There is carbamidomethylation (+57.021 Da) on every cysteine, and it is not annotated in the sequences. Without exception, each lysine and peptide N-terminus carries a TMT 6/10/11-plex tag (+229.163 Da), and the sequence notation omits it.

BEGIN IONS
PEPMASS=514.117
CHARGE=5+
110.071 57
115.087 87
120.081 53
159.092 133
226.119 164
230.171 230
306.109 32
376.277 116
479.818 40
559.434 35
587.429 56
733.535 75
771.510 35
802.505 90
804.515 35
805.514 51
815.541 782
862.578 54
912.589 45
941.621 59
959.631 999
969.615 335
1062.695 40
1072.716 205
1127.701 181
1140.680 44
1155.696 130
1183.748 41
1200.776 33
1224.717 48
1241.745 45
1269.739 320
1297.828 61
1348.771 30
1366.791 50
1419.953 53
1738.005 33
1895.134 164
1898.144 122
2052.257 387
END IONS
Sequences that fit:
- KLDPGWNPQIPEKK (0.99)
Theoretical neutral mass: 2565.5454 Da
Matched intensity: 75%
Bond coverage: 12 of 13
Taxon: Homo sapiens
Precursor neutral mass: 2565.549 Da
Residues whose order the peaks leave open: L2-D3
Peak labels: 959.631 (y4) | 815.541 (b3) | 969.615 (b5) | 1269.739 (b7) | 230.171 (tag ion) | 1072.716 (y5) | 1127.701 (a6) | 226.119 (internal PQ) | 159.092 (Imm-W) | 1155.696 (b6) | 376.277 (y1) | 733.535 (y2) | 1297.828 (y7) | 941.621 (y4-18) | 587.429 (b1) | 862.578 (y3) | 1366.791 (b8) | 1241.745 (a7) | 912.589 (b4) | 1183.748 (y6-17) | 559.434 (a1) | 1200.776 (y6) | 1348.771 (b8-18)

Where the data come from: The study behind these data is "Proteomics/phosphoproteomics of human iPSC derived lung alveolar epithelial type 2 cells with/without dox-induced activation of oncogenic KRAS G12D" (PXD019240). The specimen is from Homo sapiens. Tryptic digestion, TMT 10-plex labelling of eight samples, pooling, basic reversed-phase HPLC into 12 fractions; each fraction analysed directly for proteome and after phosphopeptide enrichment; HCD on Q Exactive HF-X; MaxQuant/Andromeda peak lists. The proteins underwent trypsin digestion. The mass spectrometer was Q Exactive HF-X. Fragment m/z values are singly charged equivalents where a charge could be assigned, and as recorded otherwise.